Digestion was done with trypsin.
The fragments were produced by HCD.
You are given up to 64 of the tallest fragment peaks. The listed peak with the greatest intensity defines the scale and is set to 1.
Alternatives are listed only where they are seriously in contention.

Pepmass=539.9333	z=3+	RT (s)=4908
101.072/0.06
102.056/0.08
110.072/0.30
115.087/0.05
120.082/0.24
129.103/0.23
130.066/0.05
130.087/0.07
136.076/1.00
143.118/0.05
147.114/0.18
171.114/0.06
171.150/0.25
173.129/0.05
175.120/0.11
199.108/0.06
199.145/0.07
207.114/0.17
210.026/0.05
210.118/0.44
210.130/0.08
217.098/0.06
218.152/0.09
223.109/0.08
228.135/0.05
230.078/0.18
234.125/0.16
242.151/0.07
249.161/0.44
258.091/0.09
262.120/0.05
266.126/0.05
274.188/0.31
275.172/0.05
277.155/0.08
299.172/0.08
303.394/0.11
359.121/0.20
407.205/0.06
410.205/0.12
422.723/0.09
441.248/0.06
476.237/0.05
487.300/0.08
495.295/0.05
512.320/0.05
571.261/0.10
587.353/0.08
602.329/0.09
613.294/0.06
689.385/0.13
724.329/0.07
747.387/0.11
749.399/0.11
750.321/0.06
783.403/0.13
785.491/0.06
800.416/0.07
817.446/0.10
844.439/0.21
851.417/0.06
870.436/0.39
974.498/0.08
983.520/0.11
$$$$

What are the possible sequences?
YLNDEISGLHEEAK, 0.99

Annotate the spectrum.
136.076 = Y immonium, 249.161 = a2, 870.436 = y8, 110.072 = H immonium, 129.103 = y1-H2O, 359.121 = int. NDE, 147.114 = y1, 783.403 = y7, 983.520 = y9, 218.152 = y2, 277.155 = b2, 102.056 = E immonium, 130.087 = y1-NH3, 613.294 = y5, 476.237 = y4